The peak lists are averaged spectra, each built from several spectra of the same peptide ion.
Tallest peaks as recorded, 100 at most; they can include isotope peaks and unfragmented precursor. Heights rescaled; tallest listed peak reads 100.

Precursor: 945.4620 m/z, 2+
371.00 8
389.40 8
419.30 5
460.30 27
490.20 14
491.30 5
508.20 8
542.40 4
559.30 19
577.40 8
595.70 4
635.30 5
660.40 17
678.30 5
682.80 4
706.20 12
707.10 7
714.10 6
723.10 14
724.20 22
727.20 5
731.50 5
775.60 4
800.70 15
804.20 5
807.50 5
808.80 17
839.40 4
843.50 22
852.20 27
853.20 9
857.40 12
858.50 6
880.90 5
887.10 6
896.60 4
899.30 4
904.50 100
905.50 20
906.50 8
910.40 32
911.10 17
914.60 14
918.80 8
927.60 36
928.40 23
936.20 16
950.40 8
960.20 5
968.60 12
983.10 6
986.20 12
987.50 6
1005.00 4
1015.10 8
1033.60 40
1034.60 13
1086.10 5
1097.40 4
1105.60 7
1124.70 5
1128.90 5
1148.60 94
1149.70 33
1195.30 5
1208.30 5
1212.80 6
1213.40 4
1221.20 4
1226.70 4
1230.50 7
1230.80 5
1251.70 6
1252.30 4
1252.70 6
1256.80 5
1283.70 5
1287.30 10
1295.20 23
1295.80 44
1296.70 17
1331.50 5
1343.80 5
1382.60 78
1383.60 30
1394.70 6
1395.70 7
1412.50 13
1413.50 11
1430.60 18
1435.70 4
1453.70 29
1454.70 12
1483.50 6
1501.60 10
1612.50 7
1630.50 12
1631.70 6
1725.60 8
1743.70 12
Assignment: SVSYASFDEPFTVAELK (prob. 0.99)
Chemical formula: C87H128N18O29
Calculated monoisotopic mass: 1888.9095 Da
Bonds covered: 13 of 16
Stretches of unproven order: S1-S3, E15-L16
Ion assignments:
ion	m/z
y4	460.30
y5	559.30
y6	660.40
y7	807.50
y8	904.50
y9	1033.60
y10	1148.60
y11	1295.80
y12	1382.60
y13	1453.70
y14²⁺	808.80
b5	508.20
b8	857.40
b11	1230.50
b12	1331.50
b13	1430.60
b14	1501.60
b16	1743.70
y5-NH3	542.40
y13-H2O	1435.70
y15-H2O²⁺	843.50
b4-H2O	419.30
b5-H2O	490.20
b7-H2O	724.20
b8-H2O	839.40
b5-H2O+i	491.30
b8+i	858.50
y8+i	905.50
y9+i	1034.60
y10+i	1149.70
y11+i	1296.70
y12+i	1383.60
y13+i	1454.70

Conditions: This sample is of Schizosaccharomyces pombe origin. For these spectra the fragmentation method was CID. Expect fragment mass errors of up to 0.5 m/z.